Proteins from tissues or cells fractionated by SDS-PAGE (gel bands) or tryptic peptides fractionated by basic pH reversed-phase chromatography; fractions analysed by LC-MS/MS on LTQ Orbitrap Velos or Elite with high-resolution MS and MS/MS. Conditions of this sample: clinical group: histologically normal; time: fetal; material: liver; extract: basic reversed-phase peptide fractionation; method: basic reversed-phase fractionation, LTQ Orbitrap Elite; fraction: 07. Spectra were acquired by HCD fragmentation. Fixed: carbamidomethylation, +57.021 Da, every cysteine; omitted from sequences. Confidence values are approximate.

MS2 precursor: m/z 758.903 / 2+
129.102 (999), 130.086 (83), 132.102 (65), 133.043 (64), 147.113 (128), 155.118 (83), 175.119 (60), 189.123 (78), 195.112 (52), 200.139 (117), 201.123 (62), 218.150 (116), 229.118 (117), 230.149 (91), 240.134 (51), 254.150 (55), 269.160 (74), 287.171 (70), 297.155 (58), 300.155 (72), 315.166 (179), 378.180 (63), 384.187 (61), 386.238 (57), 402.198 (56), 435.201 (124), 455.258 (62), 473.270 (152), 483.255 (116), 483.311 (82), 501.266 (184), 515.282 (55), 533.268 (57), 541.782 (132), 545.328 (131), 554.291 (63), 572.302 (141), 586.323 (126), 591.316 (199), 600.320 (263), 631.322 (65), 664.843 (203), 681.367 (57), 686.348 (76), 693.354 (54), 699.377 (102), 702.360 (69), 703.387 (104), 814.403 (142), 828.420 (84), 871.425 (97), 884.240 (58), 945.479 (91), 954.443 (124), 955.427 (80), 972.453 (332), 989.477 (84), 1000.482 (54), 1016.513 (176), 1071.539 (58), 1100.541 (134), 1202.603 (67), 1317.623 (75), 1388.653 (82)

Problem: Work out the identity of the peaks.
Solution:
y1 132.102
y2 189.123
b2 200.139
a3 287.171
b3-H2O 297.155
y3-H2O 300.155
b3 315.166
b4-H2O 384.187
int. GTKV 386.238
b4 402.198
a5 473.270
b5-H2O 483.255
b5 501.266
b11-H2O^2+ 541.782
y5 545.328
b6-H2O 554.291
b6 572.302
b12-H2O^2+ 591.316
b12^2+ 600.320
b13^2+ 664.843
b7 686.348
b14^2+ 693.354
b8 814.403
b9 871.425

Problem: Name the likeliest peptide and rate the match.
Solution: KADSVANQGTKVEGI [near certain]

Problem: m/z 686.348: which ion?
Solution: The peak at m/z 686.348 is b7: the first 7 residues (KADSVAN), charge 1+.

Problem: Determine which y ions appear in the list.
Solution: y1, y2 and y5.

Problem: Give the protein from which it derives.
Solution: Ribosome-binding protein 1 (RRBP1, Q9P2E9), residues 549 to 563.